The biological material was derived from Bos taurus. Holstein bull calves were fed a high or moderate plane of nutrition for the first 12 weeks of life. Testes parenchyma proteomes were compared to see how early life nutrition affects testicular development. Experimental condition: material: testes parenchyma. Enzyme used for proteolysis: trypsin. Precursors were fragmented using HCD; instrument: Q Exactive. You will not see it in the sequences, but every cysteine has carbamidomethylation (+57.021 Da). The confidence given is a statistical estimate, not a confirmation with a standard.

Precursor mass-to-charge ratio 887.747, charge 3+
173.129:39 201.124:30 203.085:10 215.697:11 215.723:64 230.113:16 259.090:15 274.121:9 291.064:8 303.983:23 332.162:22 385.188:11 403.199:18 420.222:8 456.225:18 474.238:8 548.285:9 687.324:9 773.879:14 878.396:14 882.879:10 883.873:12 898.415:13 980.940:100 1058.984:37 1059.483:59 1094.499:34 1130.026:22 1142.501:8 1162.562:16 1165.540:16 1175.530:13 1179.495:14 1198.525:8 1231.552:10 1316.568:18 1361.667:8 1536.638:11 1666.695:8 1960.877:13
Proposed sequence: SIMAAAGVPVVEGYHGEDQSDQCLK
How sure: 0.99
PTMs: only the fixed ones; Chemical formula: C112H177N31O40S2; Explained intensity: 68%; Cleavages seen: 13 of 24; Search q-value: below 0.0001; Protein: Methylcrotonoyl-CoA carboxylase subunit alpha, mitochondrial (MCCC1, E1BGC1); Location: 192-216; Taxon: Bos taurus; Measured neutral mass: 2660.219 Da
Fragment assignments: 420.222: y3, 548.285: y4, 878.396: y7, 1179.495: y10, 1316.568: y11, 1536.638: y13, 882.879: y15++, 1960.877: y17, 980.940: y17++, 1058.984: y19++, 1094.499: y20++, 1130.026: y21++, 1165.540: y22++, 201.124: b2, 332.162: b3, 403.199: b4, 474.238: b5, 385.188: b4-H2O, 456.225: b5-H2O, 173.129: a2, 203.085: int MA, 274.121: int CL, 1059.483: y19++ isotope